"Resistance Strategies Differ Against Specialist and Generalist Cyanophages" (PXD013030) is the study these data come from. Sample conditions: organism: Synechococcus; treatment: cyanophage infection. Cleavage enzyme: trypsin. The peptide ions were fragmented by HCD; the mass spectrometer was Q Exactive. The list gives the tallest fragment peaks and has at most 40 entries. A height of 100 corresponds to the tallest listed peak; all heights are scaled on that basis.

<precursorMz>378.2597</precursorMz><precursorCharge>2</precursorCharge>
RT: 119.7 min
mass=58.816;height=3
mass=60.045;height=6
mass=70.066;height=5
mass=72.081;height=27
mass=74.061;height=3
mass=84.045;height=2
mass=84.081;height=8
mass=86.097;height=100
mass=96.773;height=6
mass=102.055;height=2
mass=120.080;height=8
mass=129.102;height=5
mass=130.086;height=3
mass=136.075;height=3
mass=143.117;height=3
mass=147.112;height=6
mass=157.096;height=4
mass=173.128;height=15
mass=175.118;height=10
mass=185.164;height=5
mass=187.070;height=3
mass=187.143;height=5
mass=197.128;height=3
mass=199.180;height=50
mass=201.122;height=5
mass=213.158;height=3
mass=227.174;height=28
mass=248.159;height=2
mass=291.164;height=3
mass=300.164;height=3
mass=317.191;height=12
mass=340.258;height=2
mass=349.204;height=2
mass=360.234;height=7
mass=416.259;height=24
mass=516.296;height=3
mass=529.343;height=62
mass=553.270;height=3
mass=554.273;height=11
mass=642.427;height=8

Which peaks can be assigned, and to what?
y1 +R = 175.118; y3 +AA = 317.191; y4 +V = 416.259; y5 +L = 529.343; y6 +L = 642.427; b2 +LL = 227.174; b3 +L = 340.258; y3-NH3 = 300.164; a2 = 199.180; internal LV-CO = 185.164; internal LV = 213.158; Imm-V = 72.081; Imm-L/I = 86.097

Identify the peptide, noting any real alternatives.
LLLVAAR
Confidence in the match: very strong